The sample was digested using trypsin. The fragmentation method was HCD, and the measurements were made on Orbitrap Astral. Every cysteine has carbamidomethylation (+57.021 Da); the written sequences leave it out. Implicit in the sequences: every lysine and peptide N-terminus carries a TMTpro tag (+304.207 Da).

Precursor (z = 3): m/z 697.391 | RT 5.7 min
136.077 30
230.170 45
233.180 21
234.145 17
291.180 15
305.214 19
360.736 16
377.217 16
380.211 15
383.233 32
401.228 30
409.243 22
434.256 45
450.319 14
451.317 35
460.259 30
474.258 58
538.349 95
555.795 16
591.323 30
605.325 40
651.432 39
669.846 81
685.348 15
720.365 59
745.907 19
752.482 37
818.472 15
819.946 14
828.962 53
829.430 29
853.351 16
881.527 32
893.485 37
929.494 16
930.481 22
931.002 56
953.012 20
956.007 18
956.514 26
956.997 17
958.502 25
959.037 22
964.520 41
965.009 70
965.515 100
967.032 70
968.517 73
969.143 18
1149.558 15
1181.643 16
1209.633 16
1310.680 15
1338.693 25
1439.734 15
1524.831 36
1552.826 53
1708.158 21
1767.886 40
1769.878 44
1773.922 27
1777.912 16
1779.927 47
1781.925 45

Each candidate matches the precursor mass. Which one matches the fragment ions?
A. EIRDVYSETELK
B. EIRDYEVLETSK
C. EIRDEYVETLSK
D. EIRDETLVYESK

Candidate C, EIRDEYVETLSK. A count of matched b and y ions gives 4 for A, 10 for B, 17 for C and 7 for D.

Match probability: 99%
Annotation: 538.349 [y2] | 669.846 [b8²⁺] | 720.365 [b9²⁺] | 474.258 [b5²⁺] | 1552.826 [b10] | 828.962 [y11²⁺] | 434.256 [b1] | 605.325 [b7²⁺] | 651.432 [y3] | 752.482 [y4] | 451.317 [y1] | 881.527 [y5] | 136.077 [imm(Y)] | 401.228 [b4-NH3²⁺] | 1338.693 [b8] | 930.481 [b5-NH3] | 305.214 [tag ion] | 555.795 [b6²⁺] | 1209.633 [b7] | 1181.643 [a7] | 929.494 [b5-H2O] | 818.472 [b4] | 1439.734 [b9] | 819.946 [y11-H2O²⁺]